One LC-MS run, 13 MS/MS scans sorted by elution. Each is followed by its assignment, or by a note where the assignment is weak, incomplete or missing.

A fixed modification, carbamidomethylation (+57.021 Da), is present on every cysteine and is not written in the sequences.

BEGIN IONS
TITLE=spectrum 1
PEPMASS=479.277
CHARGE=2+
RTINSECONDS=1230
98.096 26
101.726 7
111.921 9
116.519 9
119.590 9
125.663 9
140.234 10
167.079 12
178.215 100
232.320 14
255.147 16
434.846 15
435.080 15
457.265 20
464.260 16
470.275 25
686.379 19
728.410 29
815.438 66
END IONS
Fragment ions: nothing assigned
Peptide: no confident match

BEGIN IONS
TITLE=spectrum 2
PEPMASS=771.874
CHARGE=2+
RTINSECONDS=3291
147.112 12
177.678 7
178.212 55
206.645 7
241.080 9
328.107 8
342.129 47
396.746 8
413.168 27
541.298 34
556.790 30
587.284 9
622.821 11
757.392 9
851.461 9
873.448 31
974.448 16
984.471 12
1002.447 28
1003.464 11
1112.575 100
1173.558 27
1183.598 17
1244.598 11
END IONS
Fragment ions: nothing assigned
Peptide: unidentified

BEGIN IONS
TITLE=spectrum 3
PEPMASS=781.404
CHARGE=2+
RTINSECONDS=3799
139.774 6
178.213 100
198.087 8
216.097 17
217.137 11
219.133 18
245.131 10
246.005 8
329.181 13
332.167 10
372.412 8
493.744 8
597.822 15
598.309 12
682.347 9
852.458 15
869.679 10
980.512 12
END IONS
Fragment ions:
219.133  y2
216.097  b2
329.181  b3
332.167  y3-H2O
198.087  b2-H2O
682.347  b5-NH3
852.458  b7-NH3
980.512  b8-NH3
597.822  b10-H2O(2+)
598.309  b10-NH3(2+)
217.137  int ML-CO
245.131  int ML
Peptide: QSLQK[GG]AVQQSMLS
P(correct): 0.85
Other candidates: none in contention
Modified residues: a diglycine remnant of ubiquitin on K5; Bond coverage: 3 of 12; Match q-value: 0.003

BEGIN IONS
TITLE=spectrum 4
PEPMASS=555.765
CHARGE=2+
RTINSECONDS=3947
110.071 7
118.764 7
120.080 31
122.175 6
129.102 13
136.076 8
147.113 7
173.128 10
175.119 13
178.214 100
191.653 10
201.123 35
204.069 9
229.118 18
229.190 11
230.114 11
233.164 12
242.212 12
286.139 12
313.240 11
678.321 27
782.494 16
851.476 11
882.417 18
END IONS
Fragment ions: nothing assigned
Peptide: no peptide assigned

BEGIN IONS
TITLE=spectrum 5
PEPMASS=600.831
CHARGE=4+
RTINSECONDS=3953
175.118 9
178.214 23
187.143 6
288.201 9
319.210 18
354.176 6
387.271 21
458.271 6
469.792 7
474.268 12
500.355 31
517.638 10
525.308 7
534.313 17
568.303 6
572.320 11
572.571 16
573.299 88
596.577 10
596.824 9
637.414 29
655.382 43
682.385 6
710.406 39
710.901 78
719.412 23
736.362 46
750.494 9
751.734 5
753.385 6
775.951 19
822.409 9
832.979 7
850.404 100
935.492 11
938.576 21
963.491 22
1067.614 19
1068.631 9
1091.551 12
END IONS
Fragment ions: nothing assigned
Peptide: none found

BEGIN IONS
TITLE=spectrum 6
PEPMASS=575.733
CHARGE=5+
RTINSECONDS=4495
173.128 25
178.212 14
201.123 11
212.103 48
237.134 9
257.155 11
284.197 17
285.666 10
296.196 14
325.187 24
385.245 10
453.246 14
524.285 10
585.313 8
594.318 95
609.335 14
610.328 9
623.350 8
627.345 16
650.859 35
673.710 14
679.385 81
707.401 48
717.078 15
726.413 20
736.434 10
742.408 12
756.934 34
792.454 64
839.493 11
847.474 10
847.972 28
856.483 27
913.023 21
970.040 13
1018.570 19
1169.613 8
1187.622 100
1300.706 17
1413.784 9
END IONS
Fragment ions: nothing assigned
Peptide: unassigned

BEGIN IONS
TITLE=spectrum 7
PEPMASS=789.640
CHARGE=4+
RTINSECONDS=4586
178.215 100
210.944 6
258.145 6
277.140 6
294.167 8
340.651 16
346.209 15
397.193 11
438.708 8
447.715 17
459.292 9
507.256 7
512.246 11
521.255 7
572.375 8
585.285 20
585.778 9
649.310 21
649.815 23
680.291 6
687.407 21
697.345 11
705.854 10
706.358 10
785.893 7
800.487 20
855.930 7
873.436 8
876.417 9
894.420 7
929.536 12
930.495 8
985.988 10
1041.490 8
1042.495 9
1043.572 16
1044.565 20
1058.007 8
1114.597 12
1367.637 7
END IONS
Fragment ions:
894.420  y8
447.715  y8(2+)
1041.490  y9
521.255  y9(2+)
706.358  y12(2+)
1058.007  b17(2+)
649.310  y6-NH3
876.417  y8-H2O
438.708  y8-H2O(2+)
512.246  y9-H2O(2+)
697.345  y12-H2O(2+)
1042.495  y9 13C
Peptide: IIHTGKKPYKCEECGK[GG]AFNNSSTLMK
P(correct): 0.10
Other candidates: IIHTGKKPYK[GG]CEECGKAFNNSSTLMK (confidence 0.10); IIHTGK[GG]KPYKCEECGKAFNNSSTLMK (confidence 0.05); IIHTGKK[GG]PYKCEECGKAFNNSSTLMK (confidence 0.05)
These differ only in where the modification sits.

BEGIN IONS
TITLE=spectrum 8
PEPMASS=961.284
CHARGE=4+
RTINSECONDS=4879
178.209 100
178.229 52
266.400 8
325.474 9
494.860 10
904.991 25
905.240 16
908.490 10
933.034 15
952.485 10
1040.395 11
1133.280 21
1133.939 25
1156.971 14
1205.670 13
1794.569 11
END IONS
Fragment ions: nothing assigned
Peptide: no peptide assigned

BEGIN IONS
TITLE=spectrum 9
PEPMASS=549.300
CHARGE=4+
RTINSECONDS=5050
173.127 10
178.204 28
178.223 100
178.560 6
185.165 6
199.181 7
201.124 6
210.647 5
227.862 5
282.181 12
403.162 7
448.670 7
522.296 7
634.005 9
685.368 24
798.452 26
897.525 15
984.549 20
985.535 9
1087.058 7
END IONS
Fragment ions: nothing assigned
Peptide: none found

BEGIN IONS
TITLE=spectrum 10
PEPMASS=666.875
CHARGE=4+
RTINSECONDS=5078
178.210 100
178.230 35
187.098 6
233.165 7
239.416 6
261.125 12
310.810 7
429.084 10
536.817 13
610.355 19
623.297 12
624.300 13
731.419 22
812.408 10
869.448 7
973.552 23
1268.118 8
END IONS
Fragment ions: nothing assigned
Peptide: unidentified

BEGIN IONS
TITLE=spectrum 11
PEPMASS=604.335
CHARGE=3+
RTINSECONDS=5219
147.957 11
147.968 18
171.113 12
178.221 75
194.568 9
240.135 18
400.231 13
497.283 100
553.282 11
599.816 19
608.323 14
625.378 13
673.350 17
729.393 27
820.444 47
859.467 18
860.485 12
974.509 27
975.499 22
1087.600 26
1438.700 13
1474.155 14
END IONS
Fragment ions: nothing assigned
Peptide: no reliable match

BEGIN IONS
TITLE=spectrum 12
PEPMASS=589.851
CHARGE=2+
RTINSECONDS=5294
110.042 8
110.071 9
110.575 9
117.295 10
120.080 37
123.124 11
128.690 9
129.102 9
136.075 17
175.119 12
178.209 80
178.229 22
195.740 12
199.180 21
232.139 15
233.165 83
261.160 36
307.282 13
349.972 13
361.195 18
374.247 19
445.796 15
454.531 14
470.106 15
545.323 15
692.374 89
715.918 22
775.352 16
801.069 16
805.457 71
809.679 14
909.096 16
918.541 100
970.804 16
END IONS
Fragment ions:
175.119  y1
692.374  y5
805.457  y6
918.541  y7
261.160  b2
374.247  b3
233.165  a2
120.080  imm. F
Peptide: FIIIFEQIR
P(correct): 0.75
Other candidates: none in contention

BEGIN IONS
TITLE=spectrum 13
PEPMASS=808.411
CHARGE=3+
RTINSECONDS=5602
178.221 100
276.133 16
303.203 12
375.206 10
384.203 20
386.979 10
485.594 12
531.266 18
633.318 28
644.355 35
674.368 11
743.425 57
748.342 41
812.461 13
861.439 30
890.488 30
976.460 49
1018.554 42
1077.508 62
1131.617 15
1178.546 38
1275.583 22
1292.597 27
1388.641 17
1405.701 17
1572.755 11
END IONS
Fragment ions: nothing assigned
Peptide: none found

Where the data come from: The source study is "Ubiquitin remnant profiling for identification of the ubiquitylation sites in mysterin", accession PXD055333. Biological source: Homo sapiens. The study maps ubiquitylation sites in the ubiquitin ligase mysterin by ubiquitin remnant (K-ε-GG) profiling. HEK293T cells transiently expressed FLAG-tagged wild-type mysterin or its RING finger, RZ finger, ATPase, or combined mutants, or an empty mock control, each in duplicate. The sample: strain: HEK293T; material: cells; genotype: mysterin RZ finger mutant (H4509A) overexpression; extract: K-ε-GG ubiquitin remnant peptide enrichment. The digesting enzyme was trypsin. Peptides were fragmented with HCD and the spectra were recorded on Orbitrap Fusion Lumos.